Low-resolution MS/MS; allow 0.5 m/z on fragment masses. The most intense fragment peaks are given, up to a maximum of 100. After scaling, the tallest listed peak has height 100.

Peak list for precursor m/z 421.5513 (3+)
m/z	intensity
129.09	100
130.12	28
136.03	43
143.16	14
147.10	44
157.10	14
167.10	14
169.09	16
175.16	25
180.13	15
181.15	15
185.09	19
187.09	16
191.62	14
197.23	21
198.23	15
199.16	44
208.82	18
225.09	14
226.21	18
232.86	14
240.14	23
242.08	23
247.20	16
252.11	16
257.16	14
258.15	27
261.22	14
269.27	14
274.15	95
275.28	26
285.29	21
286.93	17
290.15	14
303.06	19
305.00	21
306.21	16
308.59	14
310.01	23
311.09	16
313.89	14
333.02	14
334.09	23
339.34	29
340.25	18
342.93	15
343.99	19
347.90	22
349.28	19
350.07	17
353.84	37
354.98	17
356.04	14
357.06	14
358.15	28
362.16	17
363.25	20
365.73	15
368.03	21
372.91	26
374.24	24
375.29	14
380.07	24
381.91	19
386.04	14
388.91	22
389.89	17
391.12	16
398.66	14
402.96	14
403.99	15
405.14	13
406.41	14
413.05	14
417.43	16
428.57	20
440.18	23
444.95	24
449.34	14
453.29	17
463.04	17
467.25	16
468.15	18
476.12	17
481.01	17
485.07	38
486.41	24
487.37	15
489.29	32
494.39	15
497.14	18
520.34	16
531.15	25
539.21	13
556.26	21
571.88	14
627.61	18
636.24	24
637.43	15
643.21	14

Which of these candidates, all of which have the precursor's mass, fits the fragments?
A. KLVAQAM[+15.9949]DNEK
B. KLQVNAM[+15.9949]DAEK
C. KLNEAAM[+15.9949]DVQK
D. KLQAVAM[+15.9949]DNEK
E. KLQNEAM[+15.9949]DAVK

Result: C, KLNEAAM[+15.9949]DVQK.

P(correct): 99%
Fragment ions:
y1-H2O 129.09
y1 147.10
y4 489.29
y5 636.24
y3 374.24
b2 242.08
b5 556.26